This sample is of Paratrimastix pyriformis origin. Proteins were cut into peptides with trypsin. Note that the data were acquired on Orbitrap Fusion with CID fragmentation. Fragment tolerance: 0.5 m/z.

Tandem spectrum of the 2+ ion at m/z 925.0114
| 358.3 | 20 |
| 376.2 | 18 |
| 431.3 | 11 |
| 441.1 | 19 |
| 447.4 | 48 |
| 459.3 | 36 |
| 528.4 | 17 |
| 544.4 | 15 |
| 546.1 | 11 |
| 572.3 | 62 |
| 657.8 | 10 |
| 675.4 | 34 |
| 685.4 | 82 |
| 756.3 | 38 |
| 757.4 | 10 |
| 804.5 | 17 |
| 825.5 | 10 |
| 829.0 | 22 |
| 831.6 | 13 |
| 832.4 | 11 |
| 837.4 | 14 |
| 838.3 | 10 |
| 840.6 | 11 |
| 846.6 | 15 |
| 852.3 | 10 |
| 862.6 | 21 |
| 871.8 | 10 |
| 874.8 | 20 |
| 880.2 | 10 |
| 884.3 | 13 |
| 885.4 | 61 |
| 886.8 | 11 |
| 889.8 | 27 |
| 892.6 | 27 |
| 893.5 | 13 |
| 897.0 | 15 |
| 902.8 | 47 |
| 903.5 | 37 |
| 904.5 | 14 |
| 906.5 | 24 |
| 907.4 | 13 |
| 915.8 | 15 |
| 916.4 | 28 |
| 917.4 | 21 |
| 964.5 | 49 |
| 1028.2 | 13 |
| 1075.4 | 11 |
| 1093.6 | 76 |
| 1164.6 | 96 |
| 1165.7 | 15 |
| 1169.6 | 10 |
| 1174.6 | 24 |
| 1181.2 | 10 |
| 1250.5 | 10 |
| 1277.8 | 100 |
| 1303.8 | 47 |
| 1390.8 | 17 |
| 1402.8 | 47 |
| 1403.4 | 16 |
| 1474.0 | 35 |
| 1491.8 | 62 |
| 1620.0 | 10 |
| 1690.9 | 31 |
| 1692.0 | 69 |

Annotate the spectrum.
376.2 y1 +K(tmt) | 447.4 y2 +A | 675.4 y4 +EV | 804.5 y5 +E | 964.5 y6 +C(cam) | 1093.6 y7 +E | 1164.6 y8 +A | 1277.8 y9 +L | 1390.8 y10 +I | 1491.8 y11 +T | 358.3 b1 +(tmt)-Q | 459.3 b2 +T | 572.3 b3 +I | 685.4 b4 +L | 756.3 b5 +A | 1174.6 b8 +EC(cam)E | 1402.8 b10 +EV | 528.4 y3-H2O | 431.3 a2 | 544.4 a3 | 757.4 b5 iso1 | 1165.7 y8 iso1

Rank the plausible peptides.
* (tmt)-QTILAEC(cam)EEVAK(tmt) (99%)

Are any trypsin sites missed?
No missed sites.